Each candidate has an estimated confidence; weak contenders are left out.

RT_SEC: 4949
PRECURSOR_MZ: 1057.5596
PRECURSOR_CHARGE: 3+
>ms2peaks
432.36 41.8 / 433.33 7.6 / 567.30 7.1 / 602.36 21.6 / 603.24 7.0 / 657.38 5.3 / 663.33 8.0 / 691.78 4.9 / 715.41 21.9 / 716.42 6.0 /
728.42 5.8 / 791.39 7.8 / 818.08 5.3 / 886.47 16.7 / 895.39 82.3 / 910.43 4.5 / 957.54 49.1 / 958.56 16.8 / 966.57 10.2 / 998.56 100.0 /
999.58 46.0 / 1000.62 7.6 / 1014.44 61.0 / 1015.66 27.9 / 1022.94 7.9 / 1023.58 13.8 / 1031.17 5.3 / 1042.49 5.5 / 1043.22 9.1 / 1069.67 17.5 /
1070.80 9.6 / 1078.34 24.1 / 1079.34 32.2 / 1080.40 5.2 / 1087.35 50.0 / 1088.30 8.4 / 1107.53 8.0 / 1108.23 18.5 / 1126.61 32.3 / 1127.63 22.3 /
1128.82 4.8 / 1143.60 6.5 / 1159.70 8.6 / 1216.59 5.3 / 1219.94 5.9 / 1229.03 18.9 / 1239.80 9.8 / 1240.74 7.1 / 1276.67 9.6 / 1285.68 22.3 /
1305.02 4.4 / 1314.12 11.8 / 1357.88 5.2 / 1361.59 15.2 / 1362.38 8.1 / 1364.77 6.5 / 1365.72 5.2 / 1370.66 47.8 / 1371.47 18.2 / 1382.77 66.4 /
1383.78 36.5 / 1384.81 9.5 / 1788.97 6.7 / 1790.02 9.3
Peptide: [+229.1629]-GPSGEAGTAGPP[+15.9949]GTPGPQGLLGAP[+15.9949]GILGLP[+15.9949]GSR
Certainty: 0.35
Observed mass: 3169.657 Da
Peak annotations:
998.56: y(10)
895.39: y(19)(2+)
1382.77: b(14)
1014.44: b(10)
1087.35: b(23)(2+)
957.54: b(9)
1370.66: b(29)(2+)
999.58: y(10) iso1
432.36: y(4)
1383.78: b(14) iso1
1126.61: y(12)
1079.34: y(23)(2+)
1127.63: y(12) iso1
715.41: y(7)
602.36: y(6)
1229.03: b(26)(2+)
1069.67: y(11)
958.56: b(9) iso1
886.47: b(8)
966.57: b(20)(2+)
1239.80: y(13)
1070.80: y(11) iso1
1107.53: y(24)(2+)
1022.94: b(21)(2+)
433.33: y(4) iso1
1240.74: y(13) iso1
603.24: y(6) iso1
1788.97: y(19)
1364.77: b(14)-H2O
716.42: y(7) iso1
728.42: b(6)
1042.49: b(22)-H2O(2+)
818.08: y(17)(2+)
657.38: b(5)
1365.72: b(14)-H2O iso1
910.43: b(19)(2+)

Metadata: The material is from Homo sapiens. The protease used was trypsin. Acquired on Orbitrap Fusion Lumos with CID. Fragment masses are of low resolution, good to about 0.5 m/z.